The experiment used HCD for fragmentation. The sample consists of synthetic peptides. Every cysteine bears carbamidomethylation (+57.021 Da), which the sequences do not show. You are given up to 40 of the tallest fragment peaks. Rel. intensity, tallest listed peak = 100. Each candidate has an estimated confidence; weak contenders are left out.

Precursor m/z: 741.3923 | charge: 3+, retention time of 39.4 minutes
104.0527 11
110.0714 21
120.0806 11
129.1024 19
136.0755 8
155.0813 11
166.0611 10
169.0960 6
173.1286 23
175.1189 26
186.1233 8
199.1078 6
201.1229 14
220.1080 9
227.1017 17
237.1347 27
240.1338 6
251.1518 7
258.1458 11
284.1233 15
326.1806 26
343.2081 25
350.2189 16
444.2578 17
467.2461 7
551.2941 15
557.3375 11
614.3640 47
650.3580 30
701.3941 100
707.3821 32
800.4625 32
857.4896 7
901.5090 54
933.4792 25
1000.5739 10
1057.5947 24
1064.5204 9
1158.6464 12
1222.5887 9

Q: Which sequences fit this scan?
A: VHLSNVGPEMTGVTVSGLTPAR (very strong)

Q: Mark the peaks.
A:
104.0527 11 immonium M
110.0714 21 immonium H
120.0806 11 ?
129.1024 19 ?
136.0755 8 ?
155.0813 11 int GP
166.0611 10 ?
169.0960 6 int PA
173.1286 23 int LS-CO
175.1189 26 y1
186.1233 8 ?
199.1078 6 int TP
201.1229 14 int LS
220.1080 9 ?
227.1017 17 int PE
237.1347 27 b2
240.1338 6 int TGV-H2O
251.1518 7 int HL
258.1458 11 int TGV
284.1233 15 int GPE
326.1806 26 y3-NH3
343.2081 25 y3
350.2189 16 b3
444.2578 17 y4
467.2461 7 b9 2+
551.2941 15 b5
557.3375 11 y5
614.3640 47 y6
650.3580 30 b6
701.3941 100 y7
707.3821 32 b7
800.4625 32 y8
857.4896 7 ?
901.5090 54 y9
933.4792 25 b9
1000.5739 10 y10
1057.5947 24 y11
1064.5204 9 b10
1158.6464 12 y12
1222.5887 9 b12

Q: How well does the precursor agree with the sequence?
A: Computed m/z 741.3914, giving +1.2 ppm error.